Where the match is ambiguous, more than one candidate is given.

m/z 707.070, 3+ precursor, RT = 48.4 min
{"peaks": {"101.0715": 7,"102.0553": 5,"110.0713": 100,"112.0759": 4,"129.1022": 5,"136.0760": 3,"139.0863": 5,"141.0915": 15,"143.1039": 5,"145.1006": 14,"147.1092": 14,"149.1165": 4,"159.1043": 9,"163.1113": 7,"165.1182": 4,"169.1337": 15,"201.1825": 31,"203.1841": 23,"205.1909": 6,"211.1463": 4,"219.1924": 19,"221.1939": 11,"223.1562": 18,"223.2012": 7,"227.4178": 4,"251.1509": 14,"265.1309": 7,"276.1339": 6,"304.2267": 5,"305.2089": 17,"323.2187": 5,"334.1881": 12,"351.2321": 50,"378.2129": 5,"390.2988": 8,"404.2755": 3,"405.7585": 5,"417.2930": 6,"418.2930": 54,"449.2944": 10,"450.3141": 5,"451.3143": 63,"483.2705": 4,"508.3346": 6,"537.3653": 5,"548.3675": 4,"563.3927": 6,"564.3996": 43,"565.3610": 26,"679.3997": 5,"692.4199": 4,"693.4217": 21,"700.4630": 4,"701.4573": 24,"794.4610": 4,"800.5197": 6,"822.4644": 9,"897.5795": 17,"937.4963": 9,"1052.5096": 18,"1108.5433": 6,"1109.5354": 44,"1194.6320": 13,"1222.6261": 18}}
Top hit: (itraq8)-LFQEDN(deam)GIPVHLK(itraq8)
Reliability: 50%
Other contenders: (itraq8)-LFQEDN(deam)GLPVHLK(itraq8), probability 50%
Measured neutral mass: 2118.188 Da
What each peak is (first sequence): 110.07: imm H, 451.31: y1, 418.29: b1, 351.23: y3^2, 1109.54: b7, 564.40: y2, 565.36: b2, 701.46: y3, 693.42: b3, 1222.63: b8, 223.16: int. HL-CO, 1052.51: b6, 897.58: y5, 305.21: whole tag, 251.15: int. HL, 1194.63: a8, 334.19: int. PVH, 449.29: y5^2, 822.46: b4, 937.50: b5, 390.30: a1, 101.07: imm Q, 800.52: y4, 276.13: int. FQ, 537.37: a2, 102.06: imm E

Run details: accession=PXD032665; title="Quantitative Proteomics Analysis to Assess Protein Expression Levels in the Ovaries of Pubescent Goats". Taxon: Capra hircus. The study compares ovarian protein abundance between prepubertal and pubertal goats of an indigenous breed to find proteins linked to puberty onset. Left ovaries from three prepubertal and three pubertal goats were labelled with iTRAQ, pooled and analysed together by LC-MS/MS. The sample: strain: Anhui white goat; material: ovary; itraq mix: prepubertal and pubertal ovaries. The digestion used trypsin. Measured on Q Exactive HF.